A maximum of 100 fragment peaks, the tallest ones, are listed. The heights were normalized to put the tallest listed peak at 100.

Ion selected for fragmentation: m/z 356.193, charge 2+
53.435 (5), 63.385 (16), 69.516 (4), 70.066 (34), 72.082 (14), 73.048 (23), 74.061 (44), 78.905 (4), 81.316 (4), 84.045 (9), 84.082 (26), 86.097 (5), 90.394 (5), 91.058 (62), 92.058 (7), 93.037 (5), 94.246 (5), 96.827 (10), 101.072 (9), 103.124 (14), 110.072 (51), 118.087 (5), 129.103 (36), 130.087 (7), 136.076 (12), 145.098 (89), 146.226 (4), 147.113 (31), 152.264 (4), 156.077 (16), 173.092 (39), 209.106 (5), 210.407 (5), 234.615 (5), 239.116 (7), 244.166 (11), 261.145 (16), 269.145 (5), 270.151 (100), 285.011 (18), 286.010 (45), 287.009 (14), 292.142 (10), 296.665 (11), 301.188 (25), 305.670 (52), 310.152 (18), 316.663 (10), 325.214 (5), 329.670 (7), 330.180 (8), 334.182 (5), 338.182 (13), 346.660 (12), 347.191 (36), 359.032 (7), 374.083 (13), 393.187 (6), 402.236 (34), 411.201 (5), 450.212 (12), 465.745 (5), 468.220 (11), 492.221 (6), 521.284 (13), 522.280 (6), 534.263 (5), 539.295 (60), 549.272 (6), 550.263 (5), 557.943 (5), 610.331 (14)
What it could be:
- TAHTGPK (99%)
Modifications: none
Chemical formula: C30H50N10O10
Calculated mass: 710.3711 Da
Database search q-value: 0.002
Annotated peaks: 147.113 -> y1 +K; 244.166 -> y2 +P; 301.188 -> y3 +G; 402.236 -> y4 +T; 539.295 -> y5 +H; 270.151 -> y5^2+; 610.331 -> y6 +A; 305.670 -> y6^2+; 173.092 -> b2 +TA; 310.152 -> b3 +H; 411.201 -> b4 +T; 468.220 -> b5 +G; 234.615 -> b5^2+; 129.103 -> y1-18; 130.087 -> y1-17; 521.284 -> y5-18; 261.145 -> y5-18^2+; 296.665 -> y6-18^2+; 292.142 -> b3-18; 393.187 -> b4-18; 450.212 -> b5-18; 74.061 -> a1; 145.098 -> a2; 347.191 -> prec-18^2+; 209.106 -> AH internal; 239.116 -> HT internal; 70.066 -> imm(P); 84.082 -> imm(K-17); 110.072 -> imm(H)

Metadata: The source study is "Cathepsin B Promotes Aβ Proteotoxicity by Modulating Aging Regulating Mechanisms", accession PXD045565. The sample was prepared from Caenorhabditis elegans. Recorded for this sample: material: whole worm protein extract; extract: anti-Cy5 immunoprecipitation of probe-labelled proteins, gel band 20-70 kDa. Protease used: trypsin. The instrument was Q Exactive, and the fragmentation method was HCD.